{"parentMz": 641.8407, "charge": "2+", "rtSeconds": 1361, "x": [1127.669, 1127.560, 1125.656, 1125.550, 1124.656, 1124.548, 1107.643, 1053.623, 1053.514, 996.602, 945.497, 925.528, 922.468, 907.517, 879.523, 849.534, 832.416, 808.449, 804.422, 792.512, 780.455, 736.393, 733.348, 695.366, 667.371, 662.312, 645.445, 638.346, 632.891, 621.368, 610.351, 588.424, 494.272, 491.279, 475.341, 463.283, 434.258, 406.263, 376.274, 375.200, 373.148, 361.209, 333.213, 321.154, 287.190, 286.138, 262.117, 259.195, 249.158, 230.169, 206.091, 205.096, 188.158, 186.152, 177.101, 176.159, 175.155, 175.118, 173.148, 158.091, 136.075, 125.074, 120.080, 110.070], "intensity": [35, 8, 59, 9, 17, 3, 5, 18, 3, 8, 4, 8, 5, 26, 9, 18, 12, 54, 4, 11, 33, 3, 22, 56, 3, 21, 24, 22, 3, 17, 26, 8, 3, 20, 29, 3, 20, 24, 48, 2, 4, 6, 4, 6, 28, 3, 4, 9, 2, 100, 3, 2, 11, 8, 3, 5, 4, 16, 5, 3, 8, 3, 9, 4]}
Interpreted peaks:
136.075,imm Y
158.091,y_1-17
175.118,y_1
230.169,cleaved tag
321.154,y_2-17
333.213,a_1
361.209,b_1
621.368,y_5
662.312,b_3
733.348,b_4
736.393,y_6
804.422,a_5
832.416,b_5
922.468,y_7
945.497,b_6
Leading candidate: (+229.16)-MWDAVLYR
Confidence: very likely, 90%
Modifications: a TMT 6/10/11-plex tag on the N-terminus
Molecular formula: C57[13C]4H92N13[15N]O14S
Theoretical neutral mass: 1281.6743 Da
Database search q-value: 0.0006
Precursor neutral mass: 1281.667 Da
Stretches of unproven order: none
Apparently also in the isolation window: (+229.16)-GFGFGLVK(+229.16) (2+), giving y_1 376.274, b_2 434.258, y_2 475.341, b_3 491.279, y_3 588.424, b_4 638.346, y_4 645.445, b_5 695.366, y_5 792.512, b_6 808.449, y_6 849.534, b_7 907.517, y_7 996.602

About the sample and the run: The protease used was trypsin. Method used for fragmentation: HCD.